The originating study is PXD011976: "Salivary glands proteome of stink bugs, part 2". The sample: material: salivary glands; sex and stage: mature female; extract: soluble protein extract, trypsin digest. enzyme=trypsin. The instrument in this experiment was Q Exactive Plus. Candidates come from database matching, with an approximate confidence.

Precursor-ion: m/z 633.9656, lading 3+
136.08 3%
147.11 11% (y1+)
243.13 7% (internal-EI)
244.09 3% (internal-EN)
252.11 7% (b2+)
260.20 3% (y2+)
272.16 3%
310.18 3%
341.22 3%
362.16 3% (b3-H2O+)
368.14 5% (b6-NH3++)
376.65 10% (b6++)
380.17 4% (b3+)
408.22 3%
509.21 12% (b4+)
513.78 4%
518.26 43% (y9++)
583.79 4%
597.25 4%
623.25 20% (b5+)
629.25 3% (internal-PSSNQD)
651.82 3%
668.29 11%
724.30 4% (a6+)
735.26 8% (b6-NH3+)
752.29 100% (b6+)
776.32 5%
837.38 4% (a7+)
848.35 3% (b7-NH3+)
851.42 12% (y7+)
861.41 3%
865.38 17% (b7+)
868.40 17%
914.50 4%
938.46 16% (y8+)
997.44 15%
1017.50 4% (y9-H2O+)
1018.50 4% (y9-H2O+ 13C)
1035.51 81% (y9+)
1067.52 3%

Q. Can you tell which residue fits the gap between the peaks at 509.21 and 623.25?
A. The residue mass of asparagine (N) is 114.04, which matches the gap of 114.04.

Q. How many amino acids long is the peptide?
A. The peptide is 16 residues long.

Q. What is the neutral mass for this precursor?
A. It is 1898.875 Da, since (m/z − 1.00728) × 3 gives that value.

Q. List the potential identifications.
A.
  HNQENEIPSSNQDFIK - 99%